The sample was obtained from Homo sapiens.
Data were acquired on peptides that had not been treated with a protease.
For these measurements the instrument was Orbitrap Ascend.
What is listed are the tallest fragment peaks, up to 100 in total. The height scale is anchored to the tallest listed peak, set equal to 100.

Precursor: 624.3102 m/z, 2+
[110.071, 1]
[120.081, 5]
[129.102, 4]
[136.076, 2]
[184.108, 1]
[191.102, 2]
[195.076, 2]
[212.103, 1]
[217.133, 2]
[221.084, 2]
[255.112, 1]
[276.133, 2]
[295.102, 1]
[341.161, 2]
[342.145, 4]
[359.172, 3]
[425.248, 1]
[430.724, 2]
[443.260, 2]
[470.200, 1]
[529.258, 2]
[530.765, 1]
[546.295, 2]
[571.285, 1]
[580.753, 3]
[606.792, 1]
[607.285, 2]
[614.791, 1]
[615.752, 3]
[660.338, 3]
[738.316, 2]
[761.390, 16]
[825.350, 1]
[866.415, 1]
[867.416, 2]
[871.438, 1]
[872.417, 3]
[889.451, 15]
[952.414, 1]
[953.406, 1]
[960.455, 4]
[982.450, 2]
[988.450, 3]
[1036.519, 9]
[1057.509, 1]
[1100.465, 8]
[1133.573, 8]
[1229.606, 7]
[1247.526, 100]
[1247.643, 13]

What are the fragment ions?
191.102,y2 +TA
546.295,y6
660.338,y7 +N
761.390,y8 +T
889.451,y9 +Q
1036.519,y10 +F
1133.573,y11 +P
212.103,b2 +NP
359.172,b3 +F
1057.509,b10
529.258,b10++
871.438,y9-H2O
872.417,y9-NH3
195.076,b2-NH3
341.161,b3-H2O
342.145,b3-NH3
470.200,b4-NH3
184.108,a2
120.081,imm F

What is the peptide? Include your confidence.
NPFQTNARGATA
Estimated probability: 0.99
Could also be: none found